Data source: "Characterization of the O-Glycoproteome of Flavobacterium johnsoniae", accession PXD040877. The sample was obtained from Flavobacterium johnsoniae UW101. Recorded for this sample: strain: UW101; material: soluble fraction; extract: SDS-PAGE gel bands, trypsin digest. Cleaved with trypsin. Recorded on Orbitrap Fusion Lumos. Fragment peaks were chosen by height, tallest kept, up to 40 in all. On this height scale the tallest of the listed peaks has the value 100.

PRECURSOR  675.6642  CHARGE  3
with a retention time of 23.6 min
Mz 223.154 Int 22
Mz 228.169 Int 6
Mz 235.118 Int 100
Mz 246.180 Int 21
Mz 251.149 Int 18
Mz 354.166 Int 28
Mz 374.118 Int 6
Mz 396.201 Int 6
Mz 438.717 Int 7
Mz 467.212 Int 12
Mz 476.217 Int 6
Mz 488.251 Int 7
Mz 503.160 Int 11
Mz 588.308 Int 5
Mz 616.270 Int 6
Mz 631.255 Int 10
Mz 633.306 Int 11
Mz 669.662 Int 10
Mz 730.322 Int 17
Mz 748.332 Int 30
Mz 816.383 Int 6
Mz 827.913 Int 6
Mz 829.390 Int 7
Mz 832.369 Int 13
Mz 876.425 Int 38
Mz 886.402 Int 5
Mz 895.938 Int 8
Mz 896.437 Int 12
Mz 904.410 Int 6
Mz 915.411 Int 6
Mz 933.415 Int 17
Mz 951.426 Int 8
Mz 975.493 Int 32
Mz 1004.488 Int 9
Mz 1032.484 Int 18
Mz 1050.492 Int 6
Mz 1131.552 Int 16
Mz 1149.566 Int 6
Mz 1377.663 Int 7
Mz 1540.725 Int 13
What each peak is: 246.180 = y2 +VK, 633.306 = y5 +EEE, 748.332 = y6 +D, 876.425 = y7 +K, 438.717 = y7^2, 975.493 = y8 +V, 488.251 = y8^2, 588.308 = y10^2 +TV, 1377.663 = y12 +SD, 1540.725 = y13 +Y, 895.938 = y15^2 +HI, 235.118 = b2 +HP, 951.426 = b8, 476.217 = b8^2, 1050.492 = b9 +V, 1149.566 = b10 +V, 228.169 = y2-H2O, 730.322 = y6-H2O, 354.166 = b3-H2O, 832.369 = b7-H2O, 933.415 = b8-H2O, 467.212 = b8-H2O^2, 1032.484 = b9-H2O, 1131.552 = b10-H2O, 669.662 = p-H2O^3, 223.154 = internal HI-CO, 251.149 = internal HI, 374.118 = internal DEE, 503.160 = internal DEEE, 896.437 = y15^2 13C
Call: HPHIYSDTVVKDEEEVK, 0.99
Molecular formula: C89H137N23O31 | Calculated mass: 2023.9851 Da | Bond coverage: 10 of 16 | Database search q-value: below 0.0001 | Source protein: Nucleoside triphosphate pyrophosphohydrolase (mazG, A5FGV7) | Organism: Flavobacterium johnsoniae | Measured neutral mass: 2023.971 Da